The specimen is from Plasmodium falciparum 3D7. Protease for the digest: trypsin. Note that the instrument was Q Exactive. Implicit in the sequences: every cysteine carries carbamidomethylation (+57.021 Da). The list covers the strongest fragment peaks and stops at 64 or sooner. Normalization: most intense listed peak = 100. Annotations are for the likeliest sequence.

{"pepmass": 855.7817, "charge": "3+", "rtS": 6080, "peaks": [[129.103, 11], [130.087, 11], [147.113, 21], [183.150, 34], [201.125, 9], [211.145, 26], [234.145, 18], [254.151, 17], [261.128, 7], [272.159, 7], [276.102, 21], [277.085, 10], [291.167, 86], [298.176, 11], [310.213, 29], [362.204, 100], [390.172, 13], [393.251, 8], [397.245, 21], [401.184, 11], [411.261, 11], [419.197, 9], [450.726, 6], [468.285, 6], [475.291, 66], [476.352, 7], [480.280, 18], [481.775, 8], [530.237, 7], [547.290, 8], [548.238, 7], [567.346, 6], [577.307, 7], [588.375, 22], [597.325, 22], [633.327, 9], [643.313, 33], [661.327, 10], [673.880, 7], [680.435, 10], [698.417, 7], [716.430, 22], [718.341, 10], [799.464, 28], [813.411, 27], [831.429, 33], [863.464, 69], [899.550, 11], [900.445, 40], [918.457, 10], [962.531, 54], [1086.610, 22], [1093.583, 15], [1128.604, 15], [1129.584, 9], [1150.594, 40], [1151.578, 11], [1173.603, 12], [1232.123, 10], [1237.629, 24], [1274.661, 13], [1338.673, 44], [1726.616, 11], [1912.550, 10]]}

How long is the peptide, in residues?
Residue count: 25.

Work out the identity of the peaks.
362.204 y4; 291.167 y3; 863.464 y8; 475.291 y5; 962.531 y9; 1338.673 y13; 1150.594 y11; 900.445 b9-H2O; 183.150 PI-CO internal; 643.313 b6-H2O; 831.429 b8; 310.213 PIV internal; 799.464 y8-CH4SO; 813.411 b8-H2O; 211.145 PI internal; 1237.629 y12; 588.375 y6; 716.430 y7; 597.325 b6-CH4SO; 397.245 SPIV internal; 147.113 y1; 276.102 M(+15.99)Q internal; 234.145 y2; 254.151 b3-H2O; 1093.583 y10; 1128.604 b11; 390.172 LM(+15.99)E internal; 129.103 y1-H2O; 401.184 b4-H2O; 411.261 ISPI internal; 130.087 y1-NH3; 298.176 ISP internal; 718.341 b7; 918.457 b9; 661.327 b6; 277.085 M(+15.99)E internal; 201.125 IS internal; 633.327 a6; 419.197 b4; 481.775 y9++; 547.290 y10++; 698.417 y7-H2O; 261.128 LM(+15.99) internal; 530.237 b5-H2O; 548.238 b5; 272.159 b3

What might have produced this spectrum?
GTLM(+15.99)ELGISPIVTSGMVM(+15.99)QLLAGSK
Estimated probability: 99%
Close rivals: none